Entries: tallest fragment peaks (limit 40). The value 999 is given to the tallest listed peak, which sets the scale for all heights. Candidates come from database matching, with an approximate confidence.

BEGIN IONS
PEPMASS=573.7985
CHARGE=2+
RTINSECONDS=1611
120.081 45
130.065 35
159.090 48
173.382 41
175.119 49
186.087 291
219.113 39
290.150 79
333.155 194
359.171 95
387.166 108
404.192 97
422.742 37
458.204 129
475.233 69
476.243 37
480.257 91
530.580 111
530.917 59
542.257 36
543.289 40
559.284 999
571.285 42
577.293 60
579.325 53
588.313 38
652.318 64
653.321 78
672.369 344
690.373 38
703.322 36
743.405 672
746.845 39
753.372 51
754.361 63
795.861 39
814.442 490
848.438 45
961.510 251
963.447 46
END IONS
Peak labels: 175.119 y1 | 290.150 y2 | 559.284 y5 | 672.369 y6 | 743.405 y7 | 814.442 y8 | 961.510 y9 | 186.087 b2 | 333.155 b3 | 404.192 b4 | 475.233 b5 | 588.313 b6 | 542.257 y5-NH3 | 387.166 b4-NH3 | 458.204 b5-NH3 | 571.285 b6-NH3 | 219.113 internal FA | 120.081 F immonium
Possible peptides:
1. ANFAALPATDR, probability 99%
Monoisotopic mass: 1145.5829 Da | Precursor mass error: -0.4 ppm | Backbone bonds with an ion: 7 of 10 | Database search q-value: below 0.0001 | Protein match: Acyl-homoserine lactone acylase QuiP (quiP, A0A0D8FX35) | Residues: 140-150 | Species: Ferrimicrobium acidiphilum | Observed mass: 1145.582 Da

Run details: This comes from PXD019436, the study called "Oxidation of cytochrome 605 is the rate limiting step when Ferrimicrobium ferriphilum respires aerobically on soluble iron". The sample originates from Ferrimicrobium acidiphilum DSM 19497. Conditions of this sample: strain: DSM 19497; material: cells. Proteins were cut into peptides with trypsin. Peptides were fragmented with HCD and the spectra were recorded on Orbitrap Fusion.